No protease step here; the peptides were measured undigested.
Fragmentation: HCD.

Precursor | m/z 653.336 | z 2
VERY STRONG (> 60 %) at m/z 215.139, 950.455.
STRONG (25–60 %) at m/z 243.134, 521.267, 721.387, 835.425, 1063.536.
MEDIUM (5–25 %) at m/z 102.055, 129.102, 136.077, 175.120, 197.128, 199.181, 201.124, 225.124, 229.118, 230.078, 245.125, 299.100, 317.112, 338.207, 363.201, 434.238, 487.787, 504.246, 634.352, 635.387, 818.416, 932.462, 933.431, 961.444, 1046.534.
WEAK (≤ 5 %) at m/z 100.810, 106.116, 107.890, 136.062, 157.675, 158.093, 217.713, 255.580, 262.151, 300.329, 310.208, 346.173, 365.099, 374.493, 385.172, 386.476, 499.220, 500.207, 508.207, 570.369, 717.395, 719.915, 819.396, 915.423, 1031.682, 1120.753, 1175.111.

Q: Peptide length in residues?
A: Residues: 12.

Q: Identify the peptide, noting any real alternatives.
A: ELIDNSLSATSR (firm, 99%)

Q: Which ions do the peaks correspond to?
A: 175.120 is y1, 262.151 is y2, 363.201 is y3, 434.238 is y4, 521.267 is y5, 634.352 is y6, 721.387 is y7, 835.425 is y8, 950.455 is y9, 1063.536 is y10, 243.134 is b2, 158.093 is y1-NH3, 245.125 is y2-NH3, 346.173 is y3-NH3, 504.246 is y5-NH3, 933.431 is y9-NH3, 225.124 is b2-H2O, 338.207 is b3-H2O, 102.055 is a1, 215.139 is a2, 201.124 is internal-SL, 229.118 is internal-ID, 230.078 is internal-DN, 299.100 is internal-DNS-H2O, 317.112 is internal-DNS

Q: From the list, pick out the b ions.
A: b2.

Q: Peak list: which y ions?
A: y1, y2, y3, y4, y5, y6, y7, y8, y9 and y10.

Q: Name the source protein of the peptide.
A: Structural maintenance of chromosomes flexible hinge domain-containing protein 1 (SMCHD1, A6NHR9), residues 147 to 158.

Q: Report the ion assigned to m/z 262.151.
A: m/z 262.151: y2, the last 2 residues (SR), charge 1+.